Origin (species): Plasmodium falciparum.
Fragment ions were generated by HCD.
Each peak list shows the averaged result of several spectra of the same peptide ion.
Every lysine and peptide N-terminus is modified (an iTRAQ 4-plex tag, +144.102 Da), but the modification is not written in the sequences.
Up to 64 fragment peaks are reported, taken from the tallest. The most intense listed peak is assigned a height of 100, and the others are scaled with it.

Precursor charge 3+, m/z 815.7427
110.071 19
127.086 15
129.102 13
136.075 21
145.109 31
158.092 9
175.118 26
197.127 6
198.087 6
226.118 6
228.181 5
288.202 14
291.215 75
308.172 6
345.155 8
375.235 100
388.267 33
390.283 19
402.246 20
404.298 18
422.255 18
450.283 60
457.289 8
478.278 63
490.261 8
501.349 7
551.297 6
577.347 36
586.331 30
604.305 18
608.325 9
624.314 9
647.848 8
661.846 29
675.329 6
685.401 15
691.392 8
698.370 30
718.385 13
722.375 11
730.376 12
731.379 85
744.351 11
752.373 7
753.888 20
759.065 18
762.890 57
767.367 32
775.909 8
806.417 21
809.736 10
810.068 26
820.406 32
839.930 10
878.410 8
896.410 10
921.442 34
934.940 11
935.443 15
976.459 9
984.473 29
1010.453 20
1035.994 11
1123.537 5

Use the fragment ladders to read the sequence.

A neutral mass of 2444.206 Da follows from the precursor at m/z 815.7427 with charge 3+.

y-ion series, C-terminus onward, starting at 19.018 (water plus a proton):
y1 175.118: +156.100 = R
y2 288.202: +113.084 = L/I
y3 375.235: +87.033 = S
y4 490.261: +115.026 = D
y5 604.305: +114.044 = N
y6 767.367: +163.062 = Y
y7 896.410: +129.043 = E
y8 1010.453: +114.043 = N
y9 1123.537: +113.084 = L/I
How far from the last y ion to MH+? 1321.68 = residues left unassigned

b-ion series, N-terminus onward, starting at 1.007 (a proton):
b1 308.172: +307.165 = Y with the terminal +144.10
b3 478.278: +170.106 = a gap, perhaps A + V, or G + L/I
b4 577.347: +99.069 = V
b5 691.392: +114.045 = N
b6 806.417: +115.025 = D
b7 921.442: +115.025 = D

The complement of y 1123.537 lies 401.24 from b 921.442: a gap, perhaps E + K(+144.10)

Together the steps give Y<170.106>VNDD<401.24>LNEYNDSLR, with each open stretch written as its mass. I and L are not distinguished.

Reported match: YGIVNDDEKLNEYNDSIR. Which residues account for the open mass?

- GI: calculated 170.106, observed 170.106
- EK[iTRAQ4plex]: calculated 401.240, observed 401.24
Whole peptide: calculated 2444.206 Da, measured 2444.206.

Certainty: confident
Assignments: 175.12: y1; 288.20: y2; 375.24: y3; 490.26: y4; 604.31: y5; 767.37: y6; 896.41: y7; 1010.45: y8; 1123.54: y9; 698.37: y10++; 762.89: y11++; 820.41: y12++; 934.94: y14++; 984.47: y15++; 308.17: b1; 478.28: b3; 577.35: b4; 691.39: b5; 806.42: b6; 921.44: b7; 661.85: b9++; 718.39: b10++; 839.93: b12++; 1035.99: b15++; 158.09: y1-NH3; 753.89: y11-H2O++; 450.28: a3; 809.74: precursor-H2O+++; 810.07: precursor-NH3+++; 402.25: int(EK); 136.08: imm. Y; 145.11: intact tag; 935.44: y14++ 13C